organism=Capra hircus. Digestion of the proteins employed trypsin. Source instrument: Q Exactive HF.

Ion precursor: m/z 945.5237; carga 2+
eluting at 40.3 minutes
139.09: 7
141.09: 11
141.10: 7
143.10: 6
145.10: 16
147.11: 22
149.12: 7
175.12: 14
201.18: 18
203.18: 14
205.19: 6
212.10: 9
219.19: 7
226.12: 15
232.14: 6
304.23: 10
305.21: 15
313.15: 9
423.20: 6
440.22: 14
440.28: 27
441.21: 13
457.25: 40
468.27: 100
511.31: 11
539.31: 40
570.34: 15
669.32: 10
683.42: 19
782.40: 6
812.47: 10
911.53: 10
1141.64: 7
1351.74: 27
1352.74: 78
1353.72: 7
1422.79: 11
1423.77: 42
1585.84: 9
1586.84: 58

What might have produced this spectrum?
(itraq8)-YAPNTQVEILPQGR
ID confidence: firm
Next best: n/a

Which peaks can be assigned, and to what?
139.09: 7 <?>
141.09: 11 <?>
141.10: 7 <?>
143.10: 6 <?>
145.10: 16 <?>
147.11: 22 <?>
149.12: 7 <?>
175.12: 14 <y1>
201.18: 18 <?>
203.18: 14 <?>
205.19: 6 <?>
212.10: 9 <internal-PN>
219.19: 7 <?>
226.12: 15 <internal-PQ>
232.14: 6 <y2>
304.23: 10 <?>
305.21: 15 <?>
313.15: 9 <internal-PNT>
423.20: 6 <?>
440.22: 14 <y4-17>
440.28: 27 <a1>
441.21: 13 <?>
457.25: 40 <y4>
468.27: 100 <b1>
511.31: 11 <a2>
539.31: 40 <b2>
570.34: 15 <y5>
669.32: 10 <internal-PNTQVE>
683.42: 19 <y6>
782.40: 6 <?>
812.47: 10 <y7>
911.53: 10 <y8>
1141.64: 7 <?>
1351.74: 27 <y12>
1352.74: 78 <?>
1353.72: 7 <?>
1422.79: 11 <y13>
1423.77: 42 <?>
1585.84: 9 <?>
1586.84: 58 <?>

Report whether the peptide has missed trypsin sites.
No missed sites.

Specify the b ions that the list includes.
b1 and b2.